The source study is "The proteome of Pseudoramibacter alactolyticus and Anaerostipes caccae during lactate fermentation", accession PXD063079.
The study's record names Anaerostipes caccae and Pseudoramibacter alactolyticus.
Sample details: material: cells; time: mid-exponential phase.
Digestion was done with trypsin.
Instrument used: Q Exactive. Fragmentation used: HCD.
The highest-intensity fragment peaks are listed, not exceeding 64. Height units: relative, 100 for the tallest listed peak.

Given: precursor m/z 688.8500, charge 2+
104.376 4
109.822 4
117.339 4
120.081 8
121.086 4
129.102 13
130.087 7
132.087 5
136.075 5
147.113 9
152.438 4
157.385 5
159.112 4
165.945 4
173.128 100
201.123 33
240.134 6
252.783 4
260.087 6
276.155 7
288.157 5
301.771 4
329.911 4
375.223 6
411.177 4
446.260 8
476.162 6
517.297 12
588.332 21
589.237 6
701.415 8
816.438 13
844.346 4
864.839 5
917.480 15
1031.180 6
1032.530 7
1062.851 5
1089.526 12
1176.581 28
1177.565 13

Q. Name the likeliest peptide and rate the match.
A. SLSGDTDIAAAVEK
Reliability: 99%

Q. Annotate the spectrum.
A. 173.13 a(2), 201.12 b(2), 1176.58 y(12), 588.33 y(6), 917.48 y(9), 129.10 y(1)-H2O, 816.44 y(8), 1089.53 y(11), 517.30 y(5), 147.11 y(1), 446.26 y(4), 701.42 y(7), 276.16 y(2), 1032.53 y(10), 130.09 y(1)-NH3, 375.22 y(3), 260.09 int. SGD, 288.16 b(3)

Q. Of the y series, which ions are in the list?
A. y1, y2, y3, y4, y5, y6, y7, y8, y9, y10, y11 and y12.

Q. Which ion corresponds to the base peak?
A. m/z 173.128 is assigned as a(2), that is, the first 2 residues (SL), charge 1+, minus CO.